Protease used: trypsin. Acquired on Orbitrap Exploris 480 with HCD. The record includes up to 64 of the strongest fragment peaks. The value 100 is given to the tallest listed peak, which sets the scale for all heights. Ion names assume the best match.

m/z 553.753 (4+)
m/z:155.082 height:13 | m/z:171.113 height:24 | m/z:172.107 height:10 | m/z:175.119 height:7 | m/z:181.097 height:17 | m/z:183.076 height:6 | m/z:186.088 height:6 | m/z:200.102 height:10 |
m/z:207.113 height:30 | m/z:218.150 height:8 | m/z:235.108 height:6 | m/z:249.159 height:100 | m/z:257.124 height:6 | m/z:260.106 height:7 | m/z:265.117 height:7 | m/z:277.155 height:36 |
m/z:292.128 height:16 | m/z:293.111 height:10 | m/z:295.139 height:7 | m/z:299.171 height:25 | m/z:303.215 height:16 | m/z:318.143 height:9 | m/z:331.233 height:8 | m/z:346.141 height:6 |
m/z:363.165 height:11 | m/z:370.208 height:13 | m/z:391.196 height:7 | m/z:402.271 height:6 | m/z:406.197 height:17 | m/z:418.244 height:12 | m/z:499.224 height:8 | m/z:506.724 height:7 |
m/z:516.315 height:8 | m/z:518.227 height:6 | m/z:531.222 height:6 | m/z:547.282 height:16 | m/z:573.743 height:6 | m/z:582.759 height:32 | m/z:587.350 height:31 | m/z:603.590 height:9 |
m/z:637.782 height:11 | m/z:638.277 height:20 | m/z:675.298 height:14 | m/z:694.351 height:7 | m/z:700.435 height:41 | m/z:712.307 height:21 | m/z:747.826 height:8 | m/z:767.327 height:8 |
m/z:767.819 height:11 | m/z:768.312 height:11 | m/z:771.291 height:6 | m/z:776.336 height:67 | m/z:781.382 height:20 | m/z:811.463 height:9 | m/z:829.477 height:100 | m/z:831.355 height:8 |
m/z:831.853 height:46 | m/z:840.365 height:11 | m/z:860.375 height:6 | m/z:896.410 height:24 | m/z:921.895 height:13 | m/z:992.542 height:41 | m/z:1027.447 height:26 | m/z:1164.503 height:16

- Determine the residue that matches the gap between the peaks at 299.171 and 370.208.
  The distance between the peaks is 71.037, which fits the residue mass of alanine (A), 71.037.

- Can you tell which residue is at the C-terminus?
  Lysine, K.

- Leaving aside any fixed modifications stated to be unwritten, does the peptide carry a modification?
  None.

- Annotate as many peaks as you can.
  [(303.215, "y2"), (418.244, "y3"), (547.282, "y4"), (694.351, "y5"), (781.382, "y6"), (391.196, "y6(2+)"), (896.410, "y7"), (1027.447, "y8"), (1164.503, "y9"), (582.759, "y9(2+)"), (712.307, "y11(2+)"), (747.826, "y12(2+)"), (776.336, "y13(2+)"), (840.365, "y14(2+)"), (921.895, "y15(2+)"), (171.113, "b2"), (299.171, "b3"), (370.208, "b4"), (637.782, "y10-H2O(2+)"), (638.277, "y10-NH3(2+)"), (767.327, "y13-H2O(2+)"), (767.819, "y13-NH3(2+)"), (831.355, "y14-H2O(2+)"), (831.853, "y14-NH3(2+)"), (172.107, "internal QA-CO"), (186.088, "internal QG"), (200.102, "internal QA"), (207.113, "internal AY-CO"), (235.108, "internal AY"), (257.124, "internal QGA"), (260.106, "internal MQ"), (292.128, "internal YQ"), (363.165, "internal QAY")]

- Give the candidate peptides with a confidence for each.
  GIQAYQGAMQHMDSFEDRK - high